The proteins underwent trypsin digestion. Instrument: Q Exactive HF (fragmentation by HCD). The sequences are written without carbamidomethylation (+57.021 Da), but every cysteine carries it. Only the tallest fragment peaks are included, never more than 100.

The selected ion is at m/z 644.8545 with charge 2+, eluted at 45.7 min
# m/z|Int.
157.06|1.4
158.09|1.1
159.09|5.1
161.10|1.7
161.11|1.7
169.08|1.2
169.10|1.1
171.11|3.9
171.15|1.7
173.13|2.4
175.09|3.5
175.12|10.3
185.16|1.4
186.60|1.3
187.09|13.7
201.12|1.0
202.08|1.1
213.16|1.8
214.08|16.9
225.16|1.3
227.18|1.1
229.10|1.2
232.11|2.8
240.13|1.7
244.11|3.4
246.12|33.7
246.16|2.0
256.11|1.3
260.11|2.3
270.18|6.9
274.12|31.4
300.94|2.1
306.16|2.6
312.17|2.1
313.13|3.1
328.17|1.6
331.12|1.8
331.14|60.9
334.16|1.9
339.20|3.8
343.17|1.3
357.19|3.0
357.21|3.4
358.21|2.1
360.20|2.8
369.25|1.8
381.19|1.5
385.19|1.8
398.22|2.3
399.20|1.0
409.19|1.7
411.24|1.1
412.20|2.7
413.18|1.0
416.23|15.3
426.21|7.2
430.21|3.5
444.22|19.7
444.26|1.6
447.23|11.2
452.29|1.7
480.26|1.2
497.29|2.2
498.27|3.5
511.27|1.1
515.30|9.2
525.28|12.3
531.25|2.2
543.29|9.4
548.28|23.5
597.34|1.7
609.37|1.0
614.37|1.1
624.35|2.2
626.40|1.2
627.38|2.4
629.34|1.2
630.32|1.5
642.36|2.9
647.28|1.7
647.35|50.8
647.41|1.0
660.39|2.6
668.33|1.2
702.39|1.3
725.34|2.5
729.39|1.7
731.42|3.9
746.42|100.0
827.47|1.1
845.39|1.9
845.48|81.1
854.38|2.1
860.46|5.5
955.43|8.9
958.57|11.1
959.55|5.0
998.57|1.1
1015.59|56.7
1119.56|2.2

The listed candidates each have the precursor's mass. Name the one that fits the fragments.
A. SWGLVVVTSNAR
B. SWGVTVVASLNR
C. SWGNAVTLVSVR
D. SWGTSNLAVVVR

A - SWGLVVVTSNAR.

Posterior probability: 99%
Explained peaks:
ion	m/z
y1-NH3	158.09
imm(W)	159.09
GL internal	171.11
VT-CO internal	173.13
y1	175.12
LV-CO internal	185.16
VT internal	201.12
SN internal	202.08
LV internal	213.16
WG internal	244.11
a2	246.12
y2	246.16
b2-H2O	256.11
GLV internal	270.18
b2	274.12
b3-H2O	313.13
b3	331.14
y3-NH3	343.17
WGL internal	357.19
y3	360.20
GLVV internal	369.25
a4	416.23
b4-H2O	426.21
y4-NH3	430.21
b4	444.22
y4	447.23
a5	515.30
b5-H2O	525.28
y5-NH3	531.25
b5	543.29
y5	548.28
a6	614.37
b6-H2O	624.35
y6-H2O	629.34
y6-NH3	630.32
b6	642.36
y6	647.35
y7-NH3	729.39
y7	746.42
y8-H2O	827.47
y8	845.48
y9	958.57
y10-NH3	998.57
y10	1015.59